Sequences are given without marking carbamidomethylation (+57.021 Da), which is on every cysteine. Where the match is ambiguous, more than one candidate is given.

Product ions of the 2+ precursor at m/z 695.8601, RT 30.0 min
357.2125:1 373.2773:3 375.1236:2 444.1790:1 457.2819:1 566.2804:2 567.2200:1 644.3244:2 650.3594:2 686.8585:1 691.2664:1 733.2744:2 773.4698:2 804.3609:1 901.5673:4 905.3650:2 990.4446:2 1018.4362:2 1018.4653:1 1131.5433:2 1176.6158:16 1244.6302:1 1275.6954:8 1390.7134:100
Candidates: {"DVCDKDTALLIK": "99%"}
Chemical formula: C59H103N15O21S
Monoisotopic mass: 1389.7174 Da
Error: -8.4 ppm
Bond coverage: 9 of 11
Termini: one end was not made by the enzyme
Order not fixed by the main ion series: C3-D4, T7-A8
Identified fragments:
mz,ion
373.2773,y3
444.1790,b8-H2O²⁺
566.2804,b10²⁺
686.8585,precursor-H2O²⁺
733.2744,b6
773.4698,y7
901.5673,y8
905.3650,b8
1018.4653,b9
1131.5433,b10
1176.6158,y10
1244.6302,b11
1275.6954,y11
1390.7134,precursor

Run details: The proteins underwent trypsin digestion.